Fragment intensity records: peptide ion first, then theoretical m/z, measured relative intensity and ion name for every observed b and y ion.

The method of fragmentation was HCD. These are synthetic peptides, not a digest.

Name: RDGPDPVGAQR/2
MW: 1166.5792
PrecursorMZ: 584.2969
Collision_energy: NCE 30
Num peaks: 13
175.1190 77 y1
272.1353 112 b2
369.1825 5 b7²⁺
433.2118 6 b9²⁺
541.2365 953 b5
627.3573 999 y6
737.3577 33 b7
794.3792 31 b8
839.4370 7 y8
865.4163 37 b9
896.4584 100 y9
993.4749 56 b10
1011.4854 37 y10

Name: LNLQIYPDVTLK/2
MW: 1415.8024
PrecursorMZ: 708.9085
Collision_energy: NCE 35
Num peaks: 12
147.1128 387 y1
228.1343 999 b2
260.1969 135 y2
341.2183 327 b3
361.2445 141 y3
460.3130 148 y4
469.2769 99 b4
575.3399 96 y5
672.3926 491 y6
835.4560 372 y7
948.5400 248 y8
1189.6827 54 y10

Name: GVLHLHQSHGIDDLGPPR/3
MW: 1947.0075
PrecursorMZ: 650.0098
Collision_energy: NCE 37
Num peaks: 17
157.0972 115 b2
175.1190 346 y1
426.2459 307 y4
520.3242 116 b5
533.7807 140 b10²⁺
539.3300 999 y5
654.3569 491 y6
657.3831 111 b6
714.8525 160 y13²⁺
769.3839 440 y7
771.3946 135 y14²⁺
839.9241 266 y15²⁺
882.4680 354 y8
939.4894 698 y9
1076.5483 273 y10
1163.5803 450 y11
1291.6389 94 y12

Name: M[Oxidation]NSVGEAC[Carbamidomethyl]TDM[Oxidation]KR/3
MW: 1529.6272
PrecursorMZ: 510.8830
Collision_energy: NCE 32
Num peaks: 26
175.1190 78 y1
225.6283 62 y3²⁺
262.0856 267 b2
283.1418 56 y4²⁺
303.2139 35 y2
333.6656 42 y5²⁺
349.1176 88 b3
413.6809 135 y6²⁺
448.1860 8 b4
449.1995 346 y7²⁺
450.2493 70 y3
505.2075 140 b5
513.7208 92 y8²⁺
542.2315 999 y9²⁺
565.2762 126 y4
591.7657 355 y10²⁺
634.2501 30 b6
635.2817 270 y11²⁺
666.3239 271 y5
692.3032 70 y12²⁺
705.2872 12 b7
826.3546 172 y6
897.3917 139 y7
1026.4343 21 y8
1083.4558 118 y9
1182.5242 4 y10

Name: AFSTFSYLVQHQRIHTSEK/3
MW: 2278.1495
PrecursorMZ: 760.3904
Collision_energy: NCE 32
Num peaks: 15
147.1128 404 y1
219.1128 695 b2
464.2351 293 y4
632.3312 334 y10²⁺
681.8655 229 y11²⁺
738.4075 422 y12²⁺
819.9391 383 y13²⁺
863.4552 900 y14²⁺
936.9894 554 y15²⁺
987.5132 289 y16²⁺
998.5378 314 y8
1031.0293 999 y17²⁺
1104.5635 189 y18²⁺
1135.5967 304 y9
1263.6553 410 y10

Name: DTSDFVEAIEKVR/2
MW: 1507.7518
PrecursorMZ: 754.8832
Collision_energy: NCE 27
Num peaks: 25
175.1190 204 y1
217.0819 309 b2
274.1874 131 y2
304.1139 55 b3
402.2823 213 y3
419.1409 455 b4
422.7480 31 y7²⁺
472.2822 73 y8²⁺
531.3250 342 y4
545.8164 433 y9²⁺
566.2093 436 b5
603.3299 220 y10²⁺
644.4090 291 y5
646.8459 643 y11²⁺
665.2777 209 b6
697.3698 508 y12²⁺
715.4461 538 y6
794.3203 76 b7
844.4887 999 y7
943.5571 552 y8
1090.6255 200 y9
1107.4840 15 b10
1205.6525 116 y10
1292.6844 113 y11
1334.6475 44 b12

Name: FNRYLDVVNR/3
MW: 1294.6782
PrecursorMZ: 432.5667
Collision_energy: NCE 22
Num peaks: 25
175.1190 34 y1
194.6188 59 y3²⁺
209.6135 7 b3²⁺
244.1530 121 y4²⁺
262.1186 31 b2
289.1619 363 y2
291.1452 38 b4²⁺
301.6665 26 y5²⁺
347.6872 82 b5²⁺
358.2085 3 y6²⁺
388.2303 999 y3
405.2007 341 b6²⁺
418.2197 43 b3
454.7349 89 b7²⁺
487.2987 436 y4
504.2691 6 b8²⁺
517.7907 197 y8²⁺
574.8122 593 y9²⁺
581.2831 165 b4
602.3256 831 y5
694.3671 142 b5
715.4097 56 y6
809.3940 455 b6
878.4730 4 y7
908.4625 140 b7

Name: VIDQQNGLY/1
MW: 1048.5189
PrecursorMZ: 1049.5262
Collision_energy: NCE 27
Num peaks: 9
213.1598 392 b2
328.1867 332 b3
456.2453 619 b4
584.3038 999 b5
594.2882 416 y5
698.3468 501 b6
722.3468 187 y6
755.3682 997 b7
868.4523 677 b8

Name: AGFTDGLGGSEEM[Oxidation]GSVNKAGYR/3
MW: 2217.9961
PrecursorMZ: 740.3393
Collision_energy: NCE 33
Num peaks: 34
129.0659 78 b2
175.1190 194 y1
276.1343 212 b3
338.1823 53 y2
377.1819 123 b4
395.2037 397 y3
466.2408 463 y4
476.2540 53 y9²⁺
492.2089 93 b5
549.2303 34 b6
549.7717 116 y10²⁺
594.3358 218 y5
614.2930 115 y11²⁺
662.3144 36 b7
678.8143 49 y12²⁺
708.3787 444 y6
719.3359 167 b8
722.3303 126 y13²⁺
750.8410 245 y14²⁺
779.3517 999 y15²⁺
807.4471 239 y7
835.8938 167 y16²⁺
864.4045 378 y17²⁺
894.4792 190 y8
912.9070 51 b19²⁺
921.9180 225 y18²⁺
951.5007 645 y9
972.4418 164 y19²⁺
1098.5360 163 y10
1227.5786 113 y11
1356.6212 44 y12
1443.6533 29 y13
1500.6747 28 y14
1557.6962 26 y15

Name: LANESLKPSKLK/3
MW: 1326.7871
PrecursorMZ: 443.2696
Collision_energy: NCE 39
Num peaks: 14
147.1128 525 y1
185.1284 233 b2
260.1969 261 y2
388.2918 103 y3
450.7975 79 y8²⁺
475.3239 143 y4
515.2460 67 b5
515.3188 87 y9²⁺
572.3766 999 y5
607.8588 127 y11²⁺
700.4716 266 y6
813.5557 69 y7
900.5877 188 y8
1029.6302 51 y9

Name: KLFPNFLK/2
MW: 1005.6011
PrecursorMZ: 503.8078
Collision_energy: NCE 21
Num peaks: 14
147.1128 211 y1
242.1863 280 b2
260.1969 43 y2
374.2130 25 b6²⁺
383.2183 29 y6²⁺
389.2547 182 b3
407.2653 21 y3
521.3082 21 y4
600.3504 47 b5
618.3610 548 y5
747.4188 170 b6
765.4294 999 y6
860.5029 249 b7
878.5134 933 y7

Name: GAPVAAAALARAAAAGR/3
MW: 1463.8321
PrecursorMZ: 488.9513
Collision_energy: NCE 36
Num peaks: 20
129.0659 15 b2
175.1190 37 y1
226.1186 27 b3
232.1404 6 y2
303.1775 8 y3
325.1870 11 b4
336.6986 3 y7²⁺
372.2172 5 y8²⁺
374.2146 13 y4
396.2242 6 b5
428.7592 18 y9²⁺
445.2518 18 y5
464.2778 36 y10²⁺
467.2613 3 b6
499.7963 103 y11²⁺
516.2889 42 y6
535.3149 213 y12²⁺
570.8334 999 y13²⁺
620.3677 373 y14²⁺
668.8940 122 y15²⁺